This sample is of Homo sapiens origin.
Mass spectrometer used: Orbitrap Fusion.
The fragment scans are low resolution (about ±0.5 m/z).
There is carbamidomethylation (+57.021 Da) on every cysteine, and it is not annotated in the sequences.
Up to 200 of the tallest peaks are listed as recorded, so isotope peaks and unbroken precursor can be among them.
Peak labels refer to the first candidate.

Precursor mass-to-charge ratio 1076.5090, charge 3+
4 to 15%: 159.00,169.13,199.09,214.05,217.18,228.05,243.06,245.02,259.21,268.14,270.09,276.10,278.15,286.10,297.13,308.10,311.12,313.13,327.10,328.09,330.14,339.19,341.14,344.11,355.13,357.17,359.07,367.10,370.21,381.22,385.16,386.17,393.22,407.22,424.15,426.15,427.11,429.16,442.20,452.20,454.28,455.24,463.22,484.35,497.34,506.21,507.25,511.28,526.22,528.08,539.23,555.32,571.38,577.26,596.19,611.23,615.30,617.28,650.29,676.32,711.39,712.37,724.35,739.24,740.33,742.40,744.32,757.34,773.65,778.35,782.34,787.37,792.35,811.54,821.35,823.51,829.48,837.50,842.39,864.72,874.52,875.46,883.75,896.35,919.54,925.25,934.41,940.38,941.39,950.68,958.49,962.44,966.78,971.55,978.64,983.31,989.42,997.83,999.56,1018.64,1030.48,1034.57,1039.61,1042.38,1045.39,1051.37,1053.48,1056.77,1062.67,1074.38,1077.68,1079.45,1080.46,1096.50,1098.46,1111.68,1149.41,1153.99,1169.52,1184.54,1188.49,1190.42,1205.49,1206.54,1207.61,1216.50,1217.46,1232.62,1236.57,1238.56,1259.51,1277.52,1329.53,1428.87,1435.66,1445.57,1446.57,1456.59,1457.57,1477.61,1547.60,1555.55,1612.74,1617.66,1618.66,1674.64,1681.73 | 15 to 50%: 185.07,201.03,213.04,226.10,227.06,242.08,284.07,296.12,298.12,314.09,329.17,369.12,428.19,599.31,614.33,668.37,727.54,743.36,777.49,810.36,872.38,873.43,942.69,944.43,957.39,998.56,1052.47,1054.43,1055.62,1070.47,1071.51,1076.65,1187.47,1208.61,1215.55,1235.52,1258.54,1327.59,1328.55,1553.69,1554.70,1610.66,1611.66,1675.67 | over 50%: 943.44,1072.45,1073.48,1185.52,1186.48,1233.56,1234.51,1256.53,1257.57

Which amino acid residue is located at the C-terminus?
Arginine (R).

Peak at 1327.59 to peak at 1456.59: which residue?
Gap: 129.00 | Match: glutamate (E) | Residue mass: 129.04

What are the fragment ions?
y9 = 1072.45, b10 = 1233.56, y10 = 1185.52, b10 M+1 = 1234.51, y8 = 943.44, y11 = 1256.53, y9 M+1 = 1073.48, y10 M+1 = 1186.48, y11 M+1 = 1257.57, y3 = 329.17, b9 = 1070.47, y7 = 872.38, y5 = 614.33, y6 = 743.36, y15 = 1610.66, y12 = 1327.59, y8 M+1 = 944.43, b9 M+1 = 1071.51, y15 M+1 = 1611.66, y4 = 428.19, y12 M+1 = 1328.55, y1 = 185.07, y14 = 1553.69, y2 = 242.08, b9-H2O = 1052.47, y7 M+1 = 873.43, y9-H2O = 1054.43, b8 = 957.39, y14++ = 777.49, b10-H2O = 1215.55, b5 = 599.31, b8 M+1 = 958.49, b14 M+1 = 1618.66, b7 = 842.39, y5 M+1 = 615.30, y13 = 1456.59, y20++ = 1079.45, b14 = 1617.66, y13 M+1 = 1457.57, y4 M+1 = 429.16, b12 or y26++ = 1445.57, Imm-W = 159.00, b4 = 452.20, a3 or y3-H2O = 311.12, b10++ = 617.28, y6 M+1 = 744.32, y11-H2O = 1238.56, b8-NH3 or y18-H2O++ = 940.38, y16 = 1681.73, b3 = 339.19

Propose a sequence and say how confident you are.
K[Label:13C(6)15N(2)]SDLFQDDLYPDTAGPEAALEAEEWVSGR[Label:13C(6)15N(4)] - 99%

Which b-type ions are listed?
b3, b4, b5, b7, b8, b9, b10 and b14.

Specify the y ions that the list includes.
y1, y2, y3, y4, y5, y6, y7, y8, y9, y10, y11, y12, y13, y14, y15, y16 and y20.

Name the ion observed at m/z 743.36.
mz=743.36; ion=y6; description=the last 6 residues (EWVSGR), charge 1+

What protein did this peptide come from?
Coronin-1B (CORO1B, Q9BR76), residues 355 to 383.